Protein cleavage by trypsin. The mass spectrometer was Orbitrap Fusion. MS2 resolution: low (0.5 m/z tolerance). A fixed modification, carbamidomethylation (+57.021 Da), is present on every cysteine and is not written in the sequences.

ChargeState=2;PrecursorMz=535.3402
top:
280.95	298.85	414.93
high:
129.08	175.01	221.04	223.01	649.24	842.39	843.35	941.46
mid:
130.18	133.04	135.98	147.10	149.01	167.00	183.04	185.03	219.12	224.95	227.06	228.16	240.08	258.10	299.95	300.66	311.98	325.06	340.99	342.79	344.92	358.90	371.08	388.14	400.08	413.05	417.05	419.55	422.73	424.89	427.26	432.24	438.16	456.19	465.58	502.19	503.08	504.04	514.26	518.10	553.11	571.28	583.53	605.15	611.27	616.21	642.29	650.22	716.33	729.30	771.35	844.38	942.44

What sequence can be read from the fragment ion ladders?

A neutral mass of 1068.666 Da follows from the precursor at m/z 535.3402 with charge 2+.

Here is the y series, read from the C-terminus and starting from water plus a proton (19.018):
y1 175.01: +155.99 = R
y ion 571.28: +396.27 = an unread stretch
y ion 642.29: +71.01 = A
y ion 771.35: +129.06 = E
y ion 842.39: +71.04 = A
y ion 941.46: +99.07 = V
From the final y ion to the whole peptide (MH+): 128.21 = K/Q

Together the steps give (K/Q)VAEA[396.27]R, with each open stretch written as its mass.

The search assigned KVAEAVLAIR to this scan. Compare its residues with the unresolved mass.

VLAI accounts for the 396.27 gap (calc. 396.274).
Total: 1068.666 Da calculated, 1068.666 Da from the precursor.

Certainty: 99%
Annotation:
175.01,y1
280.95,b3-H2O
400.08,a4
571.28,y5
642.29,y6
771.35,y7
842.39,y8
843.35,y8 M+1
941.46,y9
942.44,y9 M+1